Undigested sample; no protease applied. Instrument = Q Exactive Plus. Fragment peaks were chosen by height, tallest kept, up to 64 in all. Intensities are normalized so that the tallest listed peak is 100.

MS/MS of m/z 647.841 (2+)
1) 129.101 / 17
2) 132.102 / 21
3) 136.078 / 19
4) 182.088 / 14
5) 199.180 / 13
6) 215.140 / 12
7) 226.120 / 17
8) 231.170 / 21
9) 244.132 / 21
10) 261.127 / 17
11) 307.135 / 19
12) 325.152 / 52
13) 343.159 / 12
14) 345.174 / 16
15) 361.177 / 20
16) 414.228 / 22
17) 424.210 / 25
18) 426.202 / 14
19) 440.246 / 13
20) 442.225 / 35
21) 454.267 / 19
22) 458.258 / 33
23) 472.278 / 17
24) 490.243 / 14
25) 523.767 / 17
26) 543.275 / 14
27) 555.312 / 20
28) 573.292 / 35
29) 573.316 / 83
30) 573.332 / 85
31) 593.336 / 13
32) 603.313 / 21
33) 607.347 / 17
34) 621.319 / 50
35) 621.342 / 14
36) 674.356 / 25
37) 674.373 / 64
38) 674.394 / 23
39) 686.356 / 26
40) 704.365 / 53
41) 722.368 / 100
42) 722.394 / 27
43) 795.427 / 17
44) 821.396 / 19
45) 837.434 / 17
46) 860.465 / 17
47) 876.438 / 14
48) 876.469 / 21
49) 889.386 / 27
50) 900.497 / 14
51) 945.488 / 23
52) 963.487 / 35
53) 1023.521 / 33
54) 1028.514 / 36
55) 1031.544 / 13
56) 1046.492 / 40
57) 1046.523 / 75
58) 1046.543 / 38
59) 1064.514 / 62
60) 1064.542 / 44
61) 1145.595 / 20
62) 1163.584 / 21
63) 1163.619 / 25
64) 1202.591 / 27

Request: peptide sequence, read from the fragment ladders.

Precursor (2+) at m/z 647.841: neutral mass 1293.667 Da.

The y ladder begins at 19.018 (water plus a proton) and is read from the C-terminus:
y1 132.102: +113.084 = L/I
y2 231.170: +99.068 = V
y 573.332: +342.162 = possibly R + W (order not shown)
y 674.373: +101.041 = T
y 837.434: +163.061 = Y
Intact peptide (MH+) less the final y ion: 457.24 = a gap, not read here

b ions read from the N-terminal end; the starting point is a proton (1.007):
b2 244.132: +243.125 = possibly D + K, or R + S (order not shown)
b3 345.174: +101.042 = T
b4 458.258: +113.084 = L/I
b5 621.319: +163.061 = Y
b6 722.368: +101.049 = T
b8 876.438: +154.070 = possibly G + P (order not shown)
b9 963.487: +87.049 = S
b11 1163.584: +200.097 = possibly A + E, or L/I + S, or T + V (order not shown)
Subtract the last b ion from the whole peptide (MH+, less water): 113.08 = L/I

From b 963.487, y 231.170 and the neutral mass: 101.03 = T

What the steps support is <gap 243.125>TLYT<gap 154.070>STVL; they leave the rest open. Read L as L or I.

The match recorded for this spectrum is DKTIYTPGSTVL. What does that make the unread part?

243.125 = DK (calculated 243.122)
154.070 = PG (calculated 154.074)
Calculated mass 1293.682 Da; observed 1293.667 Da.

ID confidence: good
Marked peaks: 132.102: y1 +L | 231.170: y2 +V | 573.332: y6 | 674.373: y7 +T | 837.434: y8 +Y | 244.132: b2 +DK | 345.174: b3 +T | 458.258: b4 +I | 621.319: b5 +Y | 722.368: b6 +T | 876.438: b8 +PG | 963.487: b9 +S | 1064.514: b10 +T | 1163.584: b11 +V | 555.312: y6-18 | 226.120: b2-18 | 440.246: b4-18 | 603.313: b5-18 | 704.365: b6-18 | 1046.523: b10-18 | 523.767: b10-18^2 | 1145.595: b11-18 | 573.292: b11-18^2 | 215.140: internal TI | 343.159: internal TPGS | 442.225: internal PGSTV | 136.078: immonium Y